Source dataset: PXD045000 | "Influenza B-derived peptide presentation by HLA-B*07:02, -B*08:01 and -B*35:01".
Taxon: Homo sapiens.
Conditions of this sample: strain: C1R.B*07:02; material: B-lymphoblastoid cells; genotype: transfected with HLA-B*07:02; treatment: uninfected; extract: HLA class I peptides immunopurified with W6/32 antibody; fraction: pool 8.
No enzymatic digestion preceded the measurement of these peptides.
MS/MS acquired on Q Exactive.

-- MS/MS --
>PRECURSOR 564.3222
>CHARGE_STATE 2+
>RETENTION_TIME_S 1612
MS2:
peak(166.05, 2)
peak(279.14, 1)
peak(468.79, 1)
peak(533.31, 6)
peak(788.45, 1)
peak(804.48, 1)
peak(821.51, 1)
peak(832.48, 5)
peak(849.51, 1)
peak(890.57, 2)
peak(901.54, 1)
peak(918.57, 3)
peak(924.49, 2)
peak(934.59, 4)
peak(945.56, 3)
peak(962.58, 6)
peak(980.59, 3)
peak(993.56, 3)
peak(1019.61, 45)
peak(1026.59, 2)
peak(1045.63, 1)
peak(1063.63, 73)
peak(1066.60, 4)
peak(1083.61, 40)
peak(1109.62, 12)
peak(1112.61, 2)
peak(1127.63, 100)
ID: TPRRPAGLLM(+15.99) [0.90]
Molecular formula: C48H86N16O13S
Calculated monoisotopic mass: 1126.6281 Da
Share of listed intensity explained: 39%
Backbone bonds with an ion: 3 of 9
From protein: Lymphocyte antigen 75 (LY75, O60449)
Location: 7-16
Precursor neutral mass: 1126.630 Da
What each peak is: 166.05 [y1] | 279.14 [y2] | 821.51 [a8] | 832.48 [b8-NH3] | 849.51 [b8] | 934.59 [a9] | 945.56 [b9-NH3] | 962.58 [b9] | 1026.59 [y9] | 1127.63 [precursor]